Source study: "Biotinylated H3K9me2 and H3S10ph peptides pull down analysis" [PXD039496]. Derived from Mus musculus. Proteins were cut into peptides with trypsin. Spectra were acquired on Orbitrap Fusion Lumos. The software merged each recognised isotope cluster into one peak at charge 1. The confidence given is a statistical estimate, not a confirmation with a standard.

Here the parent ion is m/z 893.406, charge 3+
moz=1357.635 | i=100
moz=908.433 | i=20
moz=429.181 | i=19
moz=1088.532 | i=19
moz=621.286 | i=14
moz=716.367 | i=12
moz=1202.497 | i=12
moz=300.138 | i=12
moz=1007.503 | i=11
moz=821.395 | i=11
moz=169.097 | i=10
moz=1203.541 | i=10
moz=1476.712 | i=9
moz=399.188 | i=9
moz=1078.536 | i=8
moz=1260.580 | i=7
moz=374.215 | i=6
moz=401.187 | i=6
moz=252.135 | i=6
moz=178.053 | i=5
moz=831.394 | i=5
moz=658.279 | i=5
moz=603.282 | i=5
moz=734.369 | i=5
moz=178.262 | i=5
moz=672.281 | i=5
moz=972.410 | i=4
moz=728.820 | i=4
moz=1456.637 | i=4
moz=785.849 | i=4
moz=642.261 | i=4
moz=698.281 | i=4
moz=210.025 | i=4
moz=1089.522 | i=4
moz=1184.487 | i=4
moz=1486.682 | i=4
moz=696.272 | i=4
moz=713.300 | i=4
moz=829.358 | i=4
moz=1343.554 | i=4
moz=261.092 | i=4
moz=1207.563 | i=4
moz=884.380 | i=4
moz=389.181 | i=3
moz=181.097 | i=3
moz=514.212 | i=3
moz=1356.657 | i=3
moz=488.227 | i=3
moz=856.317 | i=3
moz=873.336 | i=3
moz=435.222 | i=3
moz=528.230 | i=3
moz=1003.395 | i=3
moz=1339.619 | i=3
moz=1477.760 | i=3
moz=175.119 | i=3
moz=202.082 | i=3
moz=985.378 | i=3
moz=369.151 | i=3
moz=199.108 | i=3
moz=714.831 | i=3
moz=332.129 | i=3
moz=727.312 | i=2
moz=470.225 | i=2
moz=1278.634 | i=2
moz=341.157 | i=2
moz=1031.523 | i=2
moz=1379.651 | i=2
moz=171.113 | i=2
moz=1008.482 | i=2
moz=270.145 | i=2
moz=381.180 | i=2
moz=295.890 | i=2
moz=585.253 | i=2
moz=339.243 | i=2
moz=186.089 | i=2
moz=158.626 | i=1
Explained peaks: 435.222 y4, 621.286 y6, 734.369 y7, 821.395 y8, 908.433 y9, 1007.503 y10, 1078.536 y11, 1207.563 y12, 1278.634 y13, 1379.651 y14, 1476.712 y15, 514.212 b5, 642.261 b6, 713.300 b7, 873.336 b8, 972.410 b9, 1202.497 b11, 603.282 y6-H2O, 716.367 y7-H2O, 696.272 b7-NH3, 856.317 b8-NH3, 1184.487 b11-H2O, 252.135 int. PTA-H2O, 270.145 int. PTA, 399.188 int. EPTA, 470.225 int. PTAEA
Top candidate: QAPC(+57.02)GQAC(+57.02)VTEPTAEAVSSIGENSSK
Assignment confidence: 99%
Mods: carbamidomethylation on C4 and carbamidomethylation on C8; Theoretical neutral mass: 2677.1960 Da; Share of listed intensity explained: 34%; Cleavages seen: 16 of 25; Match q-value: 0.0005; From protein: Ribosomal RNA processing protein 1 homolog B (Rrp1b, Q91YK2); Residues: 415-440; Precursor neutral mass: 2677.196 Da; Stretches of unproven order: Q1-G5, T10-E11, G21-E22, N23-K26